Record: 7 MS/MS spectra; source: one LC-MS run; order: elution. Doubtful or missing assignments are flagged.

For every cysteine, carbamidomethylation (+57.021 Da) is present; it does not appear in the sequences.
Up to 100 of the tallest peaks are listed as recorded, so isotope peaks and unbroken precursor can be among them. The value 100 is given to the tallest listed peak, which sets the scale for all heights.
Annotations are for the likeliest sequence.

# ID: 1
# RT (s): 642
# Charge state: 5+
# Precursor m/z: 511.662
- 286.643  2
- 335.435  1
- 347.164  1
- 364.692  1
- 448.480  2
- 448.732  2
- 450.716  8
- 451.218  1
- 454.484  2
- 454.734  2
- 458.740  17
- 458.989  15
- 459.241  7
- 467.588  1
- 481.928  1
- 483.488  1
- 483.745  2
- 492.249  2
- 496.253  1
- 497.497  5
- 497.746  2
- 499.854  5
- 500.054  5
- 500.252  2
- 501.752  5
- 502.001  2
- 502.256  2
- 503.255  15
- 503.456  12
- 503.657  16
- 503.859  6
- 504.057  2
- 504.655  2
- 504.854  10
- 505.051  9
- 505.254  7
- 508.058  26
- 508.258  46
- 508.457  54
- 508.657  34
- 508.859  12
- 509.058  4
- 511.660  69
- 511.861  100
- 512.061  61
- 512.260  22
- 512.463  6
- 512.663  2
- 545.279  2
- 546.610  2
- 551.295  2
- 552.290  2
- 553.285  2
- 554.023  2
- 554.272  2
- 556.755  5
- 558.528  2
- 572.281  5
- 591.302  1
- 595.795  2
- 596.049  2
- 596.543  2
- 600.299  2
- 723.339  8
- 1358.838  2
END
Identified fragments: 286.64 (y5^2+), 347.16 (y3), 364.69 (y6^2+), 450.72 (y8^2+), 451.22 (y8^2+ M+1), 508.06 (p-H2O^5+), 508.26 (p-NH3^5+), 508.46 (p-NH3^5+ M+1), 508.66 (p-NH3^5+ M+2), 508.86 (p-NH3^5+ M+3), 511.66 (p^5+), 511.86 (p^5+ M+1), 512.06 (p^5+ M+2), 512.26 (p^5+ M+3), 551.30 (b5), 552.29 (b15^3+), 554.27 (y5-H2O), 556.76 (y10^2+), 572.28 (y5), 723.34 (b7)
Top candidate: APRPEGDRPRGPRPDGDRPQGDR
Confidence: 90%
Modified residues: none; Protein: Translation initiation factor IF-2 (infB, Q9AC25)

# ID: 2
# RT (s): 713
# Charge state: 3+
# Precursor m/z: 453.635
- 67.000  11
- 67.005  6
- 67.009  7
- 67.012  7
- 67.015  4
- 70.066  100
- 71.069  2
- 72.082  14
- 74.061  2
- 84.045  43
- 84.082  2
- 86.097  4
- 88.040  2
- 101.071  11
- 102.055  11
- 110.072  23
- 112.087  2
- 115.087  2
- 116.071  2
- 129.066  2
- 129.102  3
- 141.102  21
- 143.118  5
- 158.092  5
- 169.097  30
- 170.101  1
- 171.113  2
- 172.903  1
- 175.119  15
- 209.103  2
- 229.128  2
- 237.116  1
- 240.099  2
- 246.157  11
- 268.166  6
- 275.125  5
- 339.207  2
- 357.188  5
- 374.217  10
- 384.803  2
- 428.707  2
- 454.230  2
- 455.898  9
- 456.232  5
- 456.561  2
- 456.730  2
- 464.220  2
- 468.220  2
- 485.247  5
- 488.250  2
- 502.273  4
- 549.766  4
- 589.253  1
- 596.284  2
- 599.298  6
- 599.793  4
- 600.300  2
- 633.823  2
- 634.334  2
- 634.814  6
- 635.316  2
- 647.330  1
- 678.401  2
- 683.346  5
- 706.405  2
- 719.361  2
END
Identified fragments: none
Top candidate: unassigned

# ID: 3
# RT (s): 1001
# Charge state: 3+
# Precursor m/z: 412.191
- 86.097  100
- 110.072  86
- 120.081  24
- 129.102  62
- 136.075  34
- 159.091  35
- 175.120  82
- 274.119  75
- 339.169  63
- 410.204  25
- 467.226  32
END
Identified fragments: 110.07 (Imm-H), 136.08 (Imm-Y), 159.09 (Imm-W), 175.12 (y1), 274.12 (a2), 339.17 (y5^2+), 410.20 (y7^2+), 467.23 (y8^2+)
Top candidate: DWNAAHTTYR
Confidence: 90%
Modified residues: none; Protein: ADP-ribosylglycohydrolase (CCNA_01939, A0A0H3C947)

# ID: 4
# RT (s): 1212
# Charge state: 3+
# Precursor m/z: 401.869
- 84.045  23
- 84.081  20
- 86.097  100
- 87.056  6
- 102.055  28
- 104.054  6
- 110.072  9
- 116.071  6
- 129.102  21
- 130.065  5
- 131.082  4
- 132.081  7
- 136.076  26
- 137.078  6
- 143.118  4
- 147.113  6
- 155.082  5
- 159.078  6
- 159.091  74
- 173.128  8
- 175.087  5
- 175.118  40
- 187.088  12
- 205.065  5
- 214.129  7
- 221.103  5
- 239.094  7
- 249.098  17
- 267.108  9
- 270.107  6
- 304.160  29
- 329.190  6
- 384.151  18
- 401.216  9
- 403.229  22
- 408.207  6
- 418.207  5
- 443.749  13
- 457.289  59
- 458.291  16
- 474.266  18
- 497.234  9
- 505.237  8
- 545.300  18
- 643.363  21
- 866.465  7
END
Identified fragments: 84.05 (Imm-E-H2O), 87.06 (Imm-N), 102.06 (Imm-E), 131.08 (a2), 159.08 (b2), 175.12 (y1), 304.16 (y2), 474.27 (y4), 545.30 (y5)
Top candidate: SANDVATAVAER
Confidence: 90%
Modified residues: none; Protein: D-alanyl-D-alanine serine-type carboxypeptidase CrbA (crbA, A0A0H3C8K5)

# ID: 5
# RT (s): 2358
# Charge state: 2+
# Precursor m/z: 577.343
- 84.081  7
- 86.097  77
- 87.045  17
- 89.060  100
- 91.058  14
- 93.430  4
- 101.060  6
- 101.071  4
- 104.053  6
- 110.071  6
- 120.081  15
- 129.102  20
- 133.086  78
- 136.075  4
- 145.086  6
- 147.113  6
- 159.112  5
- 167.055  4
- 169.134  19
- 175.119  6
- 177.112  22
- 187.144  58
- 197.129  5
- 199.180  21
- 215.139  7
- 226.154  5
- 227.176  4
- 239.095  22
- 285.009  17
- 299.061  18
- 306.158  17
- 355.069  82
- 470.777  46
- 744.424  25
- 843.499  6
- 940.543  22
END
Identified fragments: 84.08 (Imm-K-NH3), 86.10 (Imm-L/I), 101.07 (Imm-Q), 175.12 (y1), 226.15 (b2)
Top candidate: KPLTSARPQR
Confidence: 35%

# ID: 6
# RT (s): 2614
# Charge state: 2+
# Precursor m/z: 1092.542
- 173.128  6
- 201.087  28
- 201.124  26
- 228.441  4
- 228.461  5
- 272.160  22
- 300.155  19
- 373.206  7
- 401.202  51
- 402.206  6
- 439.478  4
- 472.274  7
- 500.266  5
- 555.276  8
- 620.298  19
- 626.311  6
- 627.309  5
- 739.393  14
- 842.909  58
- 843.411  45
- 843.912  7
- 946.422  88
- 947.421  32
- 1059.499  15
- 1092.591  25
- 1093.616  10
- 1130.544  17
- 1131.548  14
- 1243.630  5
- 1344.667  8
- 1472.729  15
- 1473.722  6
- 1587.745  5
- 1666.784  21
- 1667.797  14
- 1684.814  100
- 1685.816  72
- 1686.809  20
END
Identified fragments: 173.13 (a2), 201.09 (int(AE)), 201.12 (b2), 272.16 (b3), 300.16 (int(AEV)), 373.21 (a4), 401.20 (b4), 402.21 (b4 M+1), 472.27 (a5), 500.27 (b5), 620.30 (y6), 946.42 (y9), 947.42 (y9 M+1), 1059.50 (y10), 1130.54 (y11), 1131.55 (y11 M+1), 1243.63 (y12), 1344.67 (y13), 1472.73 (y15), 1473.72 (y15 M+1), 1666.78 (y17-NH3), 1667.80 (y17-NH3 M+1)
Top candidate: SIAEVPNGATIAIPNDASTEGR at M+1
Confidence: 90%
Modified residues: none

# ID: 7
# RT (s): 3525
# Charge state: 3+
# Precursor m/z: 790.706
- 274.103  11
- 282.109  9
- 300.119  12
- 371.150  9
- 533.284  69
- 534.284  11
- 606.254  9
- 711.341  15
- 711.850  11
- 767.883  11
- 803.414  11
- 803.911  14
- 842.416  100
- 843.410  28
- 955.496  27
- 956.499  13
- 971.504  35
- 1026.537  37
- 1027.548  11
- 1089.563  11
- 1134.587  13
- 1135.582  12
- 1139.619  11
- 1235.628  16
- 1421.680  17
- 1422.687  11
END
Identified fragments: none
Top candidate: unknown

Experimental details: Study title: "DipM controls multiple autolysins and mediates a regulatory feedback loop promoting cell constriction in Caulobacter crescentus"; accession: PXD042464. Derived from Caulobacter vibrioides. The sample: strain: NA1000 derivative; material: cells; extract: anti-FLAG co-immunoprecipitation after formaldehyde crosslinking. The proteins had been digested by trypsin. Fragmentation by HCD; spectra measured on Q Exactive Plus.